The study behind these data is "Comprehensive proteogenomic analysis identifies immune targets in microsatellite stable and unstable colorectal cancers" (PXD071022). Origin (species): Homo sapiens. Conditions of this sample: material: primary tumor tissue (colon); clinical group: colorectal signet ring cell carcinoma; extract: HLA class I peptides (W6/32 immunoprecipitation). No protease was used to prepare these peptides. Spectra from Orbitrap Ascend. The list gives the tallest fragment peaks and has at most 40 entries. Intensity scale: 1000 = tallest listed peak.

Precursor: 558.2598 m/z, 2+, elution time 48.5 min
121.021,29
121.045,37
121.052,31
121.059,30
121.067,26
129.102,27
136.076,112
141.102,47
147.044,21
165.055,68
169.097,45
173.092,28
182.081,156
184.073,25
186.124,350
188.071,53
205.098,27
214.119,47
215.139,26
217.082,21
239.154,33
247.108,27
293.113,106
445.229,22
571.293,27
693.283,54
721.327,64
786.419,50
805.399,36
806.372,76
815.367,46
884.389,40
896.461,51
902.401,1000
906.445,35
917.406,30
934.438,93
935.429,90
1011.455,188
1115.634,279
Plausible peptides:
#1 NVSNRFSEY | confident
Modifications: none; Molecular formula: C48H70N14O17; Calculated mass: 1114.5043 Da; Precursor mass error: +0.6 ppm; Intensity explained: 59%; Bonds covered: 5 of 8; Precursor neutral mass: 1114.505 Da
Matched peaks: 182.081 y1, 815.367 y6, 902.401 y7, 214.119 b2, 571.293 b5, 805.399 b7, 934.438 b8, 293.113 y2-H2O, 884.389 y7-H2O, 917.406 b8-NH3, 186.124 a2, 906.445 a8, 217.082 SE internal, 136.076 immonium Y